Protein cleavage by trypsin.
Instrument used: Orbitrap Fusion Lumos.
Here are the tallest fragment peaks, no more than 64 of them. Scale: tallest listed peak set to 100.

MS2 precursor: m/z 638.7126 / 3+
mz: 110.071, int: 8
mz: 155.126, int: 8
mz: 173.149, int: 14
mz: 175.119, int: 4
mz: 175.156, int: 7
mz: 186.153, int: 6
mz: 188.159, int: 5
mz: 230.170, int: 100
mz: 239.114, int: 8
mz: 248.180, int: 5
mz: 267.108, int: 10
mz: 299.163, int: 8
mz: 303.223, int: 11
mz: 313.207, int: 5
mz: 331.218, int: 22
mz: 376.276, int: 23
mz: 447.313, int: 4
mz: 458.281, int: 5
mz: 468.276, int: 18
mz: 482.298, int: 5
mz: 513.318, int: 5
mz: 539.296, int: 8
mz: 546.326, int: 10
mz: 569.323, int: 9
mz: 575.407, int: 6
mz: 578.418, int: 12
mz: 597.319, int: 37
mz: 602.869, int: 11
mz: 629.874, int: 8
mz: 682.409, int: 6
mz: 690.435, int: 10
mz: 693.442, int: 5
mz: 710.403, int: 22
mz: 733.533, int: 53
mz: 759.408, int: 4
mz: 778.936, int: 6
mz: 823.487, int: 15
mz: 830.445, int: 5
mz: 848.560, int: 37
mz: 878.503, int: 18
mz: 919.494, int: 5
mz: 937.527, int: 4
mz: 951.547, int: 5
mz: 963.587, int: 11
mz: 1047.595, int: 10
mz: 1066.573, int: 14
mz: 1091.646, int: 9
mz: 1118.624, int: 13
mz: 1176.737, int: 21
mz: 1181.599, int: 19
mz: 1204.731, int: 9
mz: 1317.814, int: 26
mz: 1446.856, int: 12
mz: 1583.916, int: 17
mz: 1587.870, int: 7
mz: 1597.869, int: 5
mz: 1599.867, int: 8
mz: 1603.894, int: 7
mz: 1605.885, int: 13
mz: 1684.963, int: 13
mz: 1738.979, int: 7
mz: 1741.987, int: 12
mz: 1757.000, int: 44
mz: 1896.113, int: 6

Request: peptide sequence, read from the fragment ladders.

The precursor at m/z 638.7126, charge 3+, has a neutral mass of 1913.116 Da.

Here is the y series, read from the C-terminus and starting from water plus a proton (19.018):
y1 376.276: +357.258 = K(+229.16)
y2 733.533: +357.257 = K(+229.16)
y3 848.560: +115.027 = D
y4 963.587: +115.027 = D
y5 1091.646: +128.059 = Q
y6 1204.731: +113.085 = L/I
y7 1317.814: +113.083 = L/I
y8 1446.856: +129.042 = E
y9 1583.916: +137.060 = H
Final y -> MH+: 330.21 = T with the terminal +229.16

b series | from N-terminus | start H+ (1.007):
b1 331.218: +330.211 = T with the terminal +229.16
b2 468.276: +137.058 = H
b3 597.319: +129.043 = E
b4 710.403: +113.084 = L/I
b5 823.487: +113.084 = L/I
b6 951.547: +128.060 = Q
b7 1066.573: +115.026 = D
b8 1181.599: +115.026 = D
Going from the last b ion to the whole peptide (MH+ minus water): 714.51 = a gap consistent with K(+229.16) + K(+229.16)

The peptide matched here is [+229.1629]-THEILQDDK[+229.1629]K[+229.1629]; its mass is calculated as 1913.119 Da. The masses do not tell L from I, so that choice is not read from the ladders.

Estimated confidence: 99%
Marked peaks: imm H = 110.071, cleaved tag = 230.170, internal-HE-CO = 239.114, internal-HE = 267.108, b3++ = 299.163, a1+ = 303.223, b1+ = 331.218, y1+ = 376.276, b2+ = 468.276, y4++ = 482.298, y5++ = 546.326, a3+ = 569.323, b3+ = 597.319, y6++ = 602.869, a4+ = 682.409, b4+ = 710.403, y2+ = 733.533, b5+ = 823.487, y3+ = 848.560, b6+ = 951.547, y4+ = 963.587, b7+ = 1066.573, y5+ = 1091.646, b8+ = 1181.599, y6+ = 1204.731, y7+ = 1317.814, y8+ = 1446.856, y9+ = 1583.916